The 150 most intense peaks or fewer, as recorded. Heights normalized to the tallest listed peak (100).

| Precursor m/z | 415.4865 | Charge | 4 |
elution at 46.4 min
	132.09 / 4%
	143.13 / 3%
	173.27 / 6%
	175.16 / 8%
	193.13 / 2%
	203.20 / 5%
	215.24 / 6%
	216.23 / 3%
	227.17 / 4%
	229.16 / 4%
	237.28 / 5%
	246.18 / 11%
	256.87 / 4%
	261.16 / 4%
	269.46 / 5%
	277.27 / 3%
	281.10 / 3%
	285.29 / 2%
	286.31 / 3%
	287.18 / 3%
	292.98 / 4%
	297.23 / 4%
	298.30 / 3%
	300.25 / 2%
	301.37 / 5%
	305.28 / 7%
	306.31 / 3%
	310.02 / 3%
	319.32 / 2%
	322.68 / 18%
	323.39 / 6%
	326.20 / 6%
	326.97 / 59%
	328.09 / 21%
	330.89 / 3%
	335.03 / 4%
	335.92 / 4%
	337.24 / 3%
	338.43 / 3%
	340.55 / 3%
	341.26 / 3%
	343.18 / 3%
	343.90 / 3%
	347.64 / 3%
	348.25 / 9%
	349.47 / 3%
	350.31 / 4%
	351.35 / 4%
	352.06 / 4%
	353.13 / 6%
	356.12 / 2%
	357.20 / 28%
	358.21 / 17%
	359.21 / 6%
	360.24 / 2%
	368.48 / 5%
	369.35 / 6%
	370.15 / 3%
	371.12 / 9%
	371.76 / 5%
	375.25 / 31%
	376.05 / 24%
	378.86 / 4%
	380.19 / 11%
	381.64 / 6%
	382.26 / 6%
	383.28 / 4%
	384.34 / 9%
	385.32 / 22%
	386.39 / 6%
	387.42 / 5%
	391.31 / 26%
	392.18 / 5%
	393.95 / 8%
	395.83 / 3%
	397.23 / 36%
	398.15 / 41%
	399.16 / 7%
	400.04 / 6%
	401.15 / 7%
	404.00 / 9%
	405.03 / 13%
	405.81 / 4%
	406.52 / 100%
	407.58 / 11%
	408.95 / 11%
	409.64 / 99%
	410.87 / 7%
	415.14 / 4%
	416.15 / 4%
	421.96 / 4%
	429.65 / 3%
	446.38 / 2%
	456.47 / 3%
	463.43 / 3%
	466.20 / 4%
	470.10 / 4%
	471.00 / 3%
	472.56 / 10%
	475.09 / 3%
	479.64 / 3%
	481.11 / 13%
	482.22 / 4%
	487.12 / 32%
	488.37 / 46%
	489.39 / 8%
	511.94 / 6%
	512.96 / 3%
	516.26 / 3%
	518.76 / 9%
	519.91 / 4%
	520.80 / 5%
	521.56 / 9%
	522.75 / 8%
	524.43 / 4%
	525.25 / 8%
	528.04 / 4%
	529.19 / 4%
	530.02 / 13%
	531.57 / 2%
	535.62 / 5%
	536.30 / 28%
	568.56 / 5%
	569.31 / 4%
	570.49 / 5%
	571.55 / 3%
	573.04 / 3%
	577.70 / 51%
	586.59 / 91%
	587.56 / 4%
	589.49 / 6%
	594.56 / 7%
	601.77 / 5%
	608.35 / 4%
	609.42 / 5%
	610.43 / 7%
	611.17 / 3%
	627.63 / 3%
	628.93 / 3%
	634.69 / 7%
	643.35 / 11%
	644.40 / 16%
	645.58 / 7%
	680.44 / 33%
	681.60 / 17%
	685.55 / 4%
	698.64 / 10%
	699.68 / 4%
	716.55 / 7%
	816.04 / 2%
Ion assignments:
- 586.59: b10++
- 488.37: y4+
- 487.12: y12+++
- 375.25: y3+
- 357.20: b3+
- 530.02: y9++
- 246.18: y2+
- 472.56: y8++
- 698.64: b12-H2O++
- 489.39: y4+ isotope
Peptide: SIRN[+0.9840]EDKILTIEVK
Confidence: moderate
Neutral mass: 1657.917 Da

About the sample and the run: Derived from Homo sapiens. Protein cleavage by trypsin. For these measurements the instrument was LTQ Orbitrap Velos and fragmentation was done by CID. Fragment m/z values are accurate only to about 0.5.